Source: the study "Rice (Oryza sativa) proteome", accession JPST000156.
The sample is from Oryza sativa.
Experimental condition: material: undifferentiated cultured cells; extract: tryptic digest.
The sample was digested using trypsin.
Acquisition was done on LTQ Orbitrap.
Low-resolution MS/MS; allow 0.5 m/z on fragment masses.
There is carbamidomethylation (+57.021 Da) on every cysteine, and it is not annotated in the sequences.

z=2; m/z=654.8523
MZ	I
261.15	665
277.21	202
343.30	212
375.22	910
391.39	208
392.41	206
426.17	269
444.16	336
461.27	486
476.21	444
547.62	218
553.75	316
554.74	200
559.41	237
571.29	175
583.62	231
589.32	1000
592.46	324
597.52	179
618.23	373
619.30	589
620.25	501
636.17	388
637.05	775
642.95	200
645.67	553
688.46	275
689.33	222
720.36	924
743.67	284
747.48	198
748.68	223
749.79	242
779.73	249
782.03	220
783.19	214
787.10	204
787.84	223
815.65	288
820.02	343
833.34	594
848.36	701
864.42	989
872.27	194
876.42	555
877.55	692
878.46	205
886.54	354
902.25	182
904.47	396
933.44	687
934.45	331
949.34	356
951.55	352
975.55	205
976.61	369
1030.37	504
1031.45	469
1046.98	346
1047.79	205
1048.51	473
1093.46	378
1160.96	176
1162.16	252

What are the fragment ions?
261.15 [y2 +NK], 461.27 [y4 +TV], 720.36 [y6 +MQ], 833.34 [y7 +L], 904.47 [y8 +A], 619.30 [y11++ +AYV], 476.21 [b5], 848.36 [b8 +LMQ], 949.34 [b9 +T], 1048.51 [b10 +V], 571.29 [b6-H2O or y5-H2O], 589.32 [y5 or b6], 645.67 [prec-H2O++]

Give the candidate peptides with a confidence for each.
AAYVALMQTVNK, confident, 99%

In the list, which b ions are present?
b5, b8, b9 and b10.

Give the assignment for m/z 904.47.
The peak at m/z 904.47 is y8: the last 8 residues (ALMQTVNK), charge 1+.

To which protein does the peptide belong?
Aminopeptidase M1-A (Os02g0218200, Q6Z6L4), residues 707 to 718.

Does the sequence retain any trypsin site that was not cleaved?
None were missed.